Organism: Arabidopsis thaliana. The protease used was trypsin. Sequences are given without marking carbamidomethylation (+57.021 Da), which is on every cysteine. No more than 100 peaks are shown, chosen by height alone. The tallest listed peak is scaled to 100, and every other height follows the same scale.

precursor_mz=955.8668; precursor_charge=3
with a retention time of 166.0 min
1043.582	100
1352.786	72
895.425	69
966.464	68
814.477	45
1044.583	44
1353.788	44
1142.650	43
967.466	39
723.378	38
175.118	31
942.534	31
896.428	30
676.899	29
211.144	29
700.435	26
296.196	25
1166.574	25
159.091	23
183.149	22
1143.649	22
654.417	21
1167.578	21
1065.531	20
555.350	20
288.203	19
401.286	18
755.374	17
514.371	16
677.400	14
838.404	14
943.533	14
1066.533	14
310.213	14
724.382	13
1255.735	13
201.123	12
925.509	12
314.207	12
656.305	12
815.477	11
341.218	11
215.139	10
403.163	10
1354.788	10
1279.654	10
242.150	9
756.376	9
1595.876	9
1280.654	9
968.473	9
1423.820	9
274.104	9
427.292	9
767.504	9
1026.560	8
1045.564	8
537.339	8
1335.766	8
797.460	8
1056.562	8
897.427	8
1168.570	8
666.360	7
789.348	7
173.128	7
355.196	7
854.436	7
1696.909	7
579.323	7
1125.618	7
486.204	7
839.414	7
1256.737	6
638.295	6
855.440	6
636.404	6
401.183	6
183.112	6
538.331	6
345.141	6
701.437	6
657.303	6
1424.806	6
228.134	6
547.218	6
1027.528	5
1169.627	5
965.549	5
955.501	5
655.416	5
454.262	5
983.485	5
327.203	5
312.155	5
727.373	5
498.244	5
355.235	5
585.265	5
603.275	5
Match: VTLLQVLECITGDAPLVTQNGEIIIR
Confidence in the match: 99%
Formula: C126H217N33O40S
Theoretical neutral mass: 2864.5681 Da
Precursor error: +3.6 ppm
Intensity explained: 60%
Precursor neutral mass: 2864.579 Da
Residues the ladder does not order: V1-T2, E8-I10, G12-D13, G21-E22
Fragment assignments: a2 173.128, y1 175.118, b2-H2O 183.112, PL-CO internal 183.149, b2 201.123, PL internal 211.144, TL internal 215.139, QV internal 228.134, LQ internal 242.150, TGD internal 274.104, y2 288.203, b3-H2O 296.196, PLV internal 310.213, b3 314.207, LQV internal 341.218, TGDA internal 345.141, LLQ internal 355.235, y3 401.286, LEC internal 403.163, b4 427.292, y4 514.371, b5-H2O 537.339, b5 555.350, b6-H2O 636.404, b6 654.417, b6 iso1 655.416, y12++ 676.899, y12++ iso1 677.400, y6 700.435, y6 iso1 701.437, b7 767.504, y7 814.477, y7 iso1 815.477, y8-NH3 925.509, y8 942.534, y8 iso1 943.533, y9-NH3 1026.560, y9 1043.582, y9 iso1 1044.583, y10-NH3 1125.618, y10 1142.650, y10 iso1 1143.649, y11 1255.735, y11 iso1 1256.737, y12-NH3 1335.766, y12 1352.786, y12 iso1 1353.788, y12 iso2 1354.788, y13 1423.820, y15 1595.876, y16 1696.909